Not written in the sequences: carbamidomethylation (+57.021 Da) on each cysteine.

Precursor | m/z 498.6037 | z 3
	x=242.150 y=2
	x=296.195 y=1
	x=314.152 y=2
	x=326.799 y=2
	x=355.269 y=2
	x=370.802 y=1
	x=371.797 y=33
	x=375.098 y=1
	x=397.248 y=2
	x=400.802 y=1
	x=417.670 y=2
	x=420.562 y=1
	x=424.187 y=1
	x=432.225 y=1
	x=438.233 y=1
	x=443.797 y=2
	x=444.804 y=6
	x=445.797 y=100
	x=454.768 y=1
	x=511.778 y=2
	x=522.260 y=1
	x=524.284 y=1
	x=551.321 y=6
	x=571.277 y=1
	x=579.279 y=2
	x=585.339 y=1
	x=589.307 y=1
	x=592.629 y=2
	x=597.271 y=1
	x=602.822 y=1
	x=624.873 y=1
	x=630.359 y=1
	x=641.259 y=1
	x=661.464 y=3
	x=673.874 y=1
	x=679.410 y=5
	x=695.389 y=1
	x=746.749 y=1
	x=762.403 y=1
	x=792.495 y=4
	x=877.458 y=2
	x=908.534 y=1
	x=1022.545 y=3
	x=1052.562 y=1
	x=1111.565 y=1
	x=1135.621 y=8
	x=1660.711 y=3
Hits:
  MNILDDLKLQYK (0.90)
PTMs: none
Chemical formula: C67H112N16O20S
Theoretical neutral mass: 1492.7960 Da
Mass error: -4.5 ppm
Bond coverage: 6 of 11
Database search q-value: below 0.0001
Marked peaks:
m/z 1135.621: y9+
m/z 551.321: y4+
m/z 679.410: y5+
m/z 792.495: y6+
m/z 1022.545: y8+
m/z 511.778: y8++
m/z 438.233: y3+

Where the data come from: The sample was taken from Flavobacterium johnsoniae. Proteolysis was carried out with trypsin. MS instrument: timsTOF Pro.